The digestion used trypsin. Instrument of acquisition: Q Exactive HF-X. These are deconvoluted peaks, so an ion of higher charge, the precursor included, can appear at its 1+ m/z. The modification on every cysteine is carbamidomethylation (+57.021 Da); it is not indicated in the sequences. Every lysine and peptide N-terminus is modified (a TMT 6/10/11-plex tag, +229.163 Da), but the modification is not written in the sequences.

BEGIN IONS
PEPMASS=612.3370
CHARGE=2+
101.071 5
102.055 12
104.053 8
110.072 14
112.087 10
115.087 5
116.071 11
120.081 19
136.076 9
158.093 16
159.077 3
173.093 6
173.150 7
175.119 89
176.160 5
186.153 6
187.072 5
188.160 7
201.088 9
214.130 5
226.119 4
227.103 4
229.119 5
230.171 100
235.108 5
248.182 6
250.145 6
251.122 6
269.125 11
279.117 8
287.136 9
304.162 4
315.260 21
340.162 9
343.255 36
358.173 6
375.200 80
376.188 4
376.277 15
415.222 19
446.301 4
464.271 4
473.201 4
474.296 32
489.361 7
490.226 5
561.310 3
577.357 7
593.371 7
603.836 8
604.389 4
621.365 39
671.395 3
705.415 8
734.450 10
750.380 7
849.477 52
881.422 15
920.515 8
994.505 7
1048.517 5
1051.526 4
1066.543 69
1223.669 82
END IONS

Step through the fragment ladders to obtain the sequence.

The 2+ precursor at m/z 612.3370 corresponds to a neutral mass of 1222.659 Da.

y series (read from the C-terminus; start 19.018, water plus a proton):
y1 175.119: +156.101 = R
y2 304.162: +129.043 = E
y3 375.200: +71.038 = A
y4 490.226: +115.026 = D
y6 750.380: +260.154 = possibly F + L/I
y7 881.422: +131.042 = M
From the last y ion up to MH+: 342.24 = L/I with the terminal +229.16

Reading from the N-terminal end, the b series starts at a proton (1.007):
b1 343.255: +342.248 = L/I with the terminal +229.16
b2 474.296: +131.041 = M
b3 621.365: +147.069 = F
b4 734.450: +113.085 = L/I
b5 849.477: +115.027 = D
b6 920.515: +71.038 = A
Step from the last b ion to MH+ less water: 285.14 = possibly E + R, or V + W

Match = LMFLDAER, mass (calc.) = 1222.658 Da. The steps do not tell L from I, so the letters chosen there are not shown by the ladders.

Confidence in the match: 99%
Fragment matches:
102.055,imm E
104.053,imm M
112.087,imm R-NH3
120.081,imm F
158.093,y(1)-NH3
159.077,int DA-CO
173.093,int AE-CO
175.119,y(1)
187.072,int DA
201.088,int AE
229.119,int LD
230.171,cleaved tag
251.122,int MF-CO
279.117,int MF
287.136,y(2)-NH3
304.162,y(2)
315.260,a(1)
343.255,b(1)
358.173,y(3)-NH3
375.200,y(3)
376.188,int FLD
446.301,a(2)
473.201,y(4)-NH3
474.296,b(2)
490.226,y(4)
593.371,a(3)
621.365,b(3)
734.450,b(4)
750.380,y(6)
849.477,b(5)
881.422,y(7)
920.515,b(6)
1223.669,precursor